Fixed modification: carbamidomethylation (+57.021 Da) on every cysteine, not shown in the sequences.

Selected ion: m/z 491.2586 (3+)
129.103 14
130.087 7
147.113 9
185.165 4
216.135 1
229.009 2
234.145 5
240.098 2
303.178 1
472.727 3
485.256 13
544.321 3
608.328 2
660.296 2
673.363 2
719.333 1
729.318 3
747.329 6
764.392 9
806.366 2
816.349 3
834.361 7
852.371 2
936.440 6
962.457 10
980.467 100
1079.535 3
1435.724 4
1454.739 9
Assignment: QQEREKELQQR, probability 90%
Modifications: none
Molecular formula: C59H102N22O22
Theoretical neutral mass: 1470.7539 Da
Bonds covered: 4 of 10
Precursor neutral mass: 1470.754 Da
Order not fixed by the main ion series: E3-K6, L8-Q9, Q10-R11
Assignments: y2 303.18, y4 544.32, y5 673.36, y9++ 608.33, b2-NH3 240.10, precursor-H2O+++ 485.26

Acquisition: The sample analysed here came from Mus musculus. Cleaved with trypsin. Spectrometer: Q Exactive HF. These are deconvoluted peaks, so an ion of higher charge, the precursor included, can appear at its 1+ m/z.